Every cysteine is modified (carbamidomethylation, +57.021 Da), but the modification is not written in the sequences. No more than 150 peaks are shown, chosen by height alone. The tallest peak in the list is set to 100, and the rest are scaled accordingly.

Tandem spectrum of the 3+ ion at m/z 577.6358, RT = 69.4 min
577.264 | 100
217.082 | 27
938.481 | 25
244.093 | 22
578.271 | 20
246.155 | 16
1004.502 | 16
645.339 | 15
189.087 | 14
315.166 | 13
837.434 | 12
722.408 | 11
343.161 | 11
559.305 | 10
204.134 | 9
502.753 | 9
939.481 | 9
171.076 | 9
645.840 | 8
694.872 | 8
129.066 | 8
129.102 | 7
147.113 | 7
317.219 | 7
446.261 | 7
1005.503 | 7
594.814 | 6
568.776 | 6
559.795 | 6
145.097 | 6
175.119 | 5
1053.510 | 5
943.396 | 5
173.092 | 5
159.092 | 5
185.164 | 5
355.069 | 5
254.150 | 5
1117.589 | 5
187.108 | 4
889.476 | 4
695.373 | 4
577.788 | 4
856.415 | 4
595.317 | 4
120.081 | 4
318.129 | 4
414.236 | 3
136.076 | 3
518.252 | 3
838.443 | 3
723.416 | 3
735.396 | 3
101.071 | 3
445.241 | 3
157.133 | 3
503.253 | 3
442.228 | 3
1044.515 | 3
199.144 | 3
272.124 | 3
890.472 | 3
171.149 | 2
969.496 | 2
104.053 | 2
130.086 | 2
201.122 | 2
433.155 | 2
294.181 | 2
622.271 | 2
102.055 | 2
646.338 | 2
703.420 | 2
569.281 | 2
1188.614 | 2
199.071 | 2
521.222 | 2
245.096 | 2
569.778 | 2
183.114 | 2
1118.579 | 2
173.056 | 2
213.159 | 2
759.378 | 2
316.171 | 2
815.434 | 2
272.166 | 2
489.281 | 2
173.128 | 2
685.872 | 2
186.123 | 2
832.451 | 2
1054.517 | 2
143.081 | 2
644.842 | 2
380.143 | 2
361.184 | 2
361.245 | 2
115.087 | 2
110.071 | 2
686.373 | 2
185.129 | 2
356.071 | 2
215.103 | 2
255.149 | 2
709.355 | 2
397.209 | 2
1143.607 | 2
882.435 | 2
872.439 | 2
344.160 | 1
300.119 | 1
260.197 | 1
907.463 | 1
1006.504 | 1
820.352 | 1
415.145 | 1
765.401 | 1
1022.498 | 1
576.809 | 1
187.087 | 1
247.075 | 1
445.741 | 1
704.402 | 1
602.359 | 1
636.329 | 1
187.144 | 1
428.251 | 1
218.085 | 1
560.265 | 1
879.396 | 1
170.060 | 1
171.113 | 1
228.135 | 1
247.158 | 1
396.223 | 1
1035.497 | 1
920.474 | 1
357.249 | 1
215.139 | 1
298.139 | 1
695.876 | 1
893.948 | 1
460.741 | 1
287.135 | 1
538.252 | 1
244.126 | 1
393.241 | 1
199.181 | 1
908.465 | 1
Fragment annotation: 244.09 is b_3, 246.16 is y_2, 1004.50 is y_9, 645.34 is y_12 2+, 315.17 is a_4, 343.16 is b_4, 559.31 is y_10 2+, 502.75 is y_9 2+, 645.84 is y_12 2+ M+1, 694.87 is y_13 2+, 129.07 is b_2, 1005.50 is y_9 M+1, 594.81 is y_11 2+, 175.12 is y_1, 1117.59 is y_10, 889.48 is y_8, 695.37 is y_13 2+ M+1, 595.32 is y_11 2+ M+1, 414.24 is a_5, 735.40 is y_14-H2O 2+, 101.07 is a_2, 445.24 is y_8 2+, 503.25 is y_9 2+ M+1, 442.23 is b_5, 272.12 is GDV internal, 890.47 is y_8 M+1, 102.06 is imm(E), 646.34 is y_12 2+ M+2, 703.42 is y_6, 1188.61 is y_11, 245.10 is b_3 M+1, 316.17 is a_4 M+1, 815.43 is y_7-NH3, 489.28 is y_4, 685.87 is b_14 2+, 832.45 is y_7, 361.18 is y_3, 686.37 is b_14 2+ M+1, 882.44 is b_10-NH3, 872.44 is y_8-NH3, 344.16 is b_4 M+1, 1006.50 is y_9 M+2, 445.74 is y_8 2+ M+1, 602.36 is y_5, 636.33 is y_12-H2O 2+, 428.25 is IKDA internal, 247.16 is y_2 M+1, 695.88 is y_13 2+ M+2
Sequence: AGDVVTALN(deam)GETIKDAR 99%
Mods: deamidation on N9
Chemical formula: C72H123N21O28
Error: +0.5 ppm
Share of listed intensity explained: 33%
Order not fixed by the main ion series: A1-G2

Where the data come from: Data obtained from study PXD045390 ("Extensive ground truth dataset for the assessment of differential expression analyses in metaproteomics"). Enzyme used for proteolysis: trypsin. Fragmentation was carried out by HCD, with Orbitrap Exploris 480 as the instrument.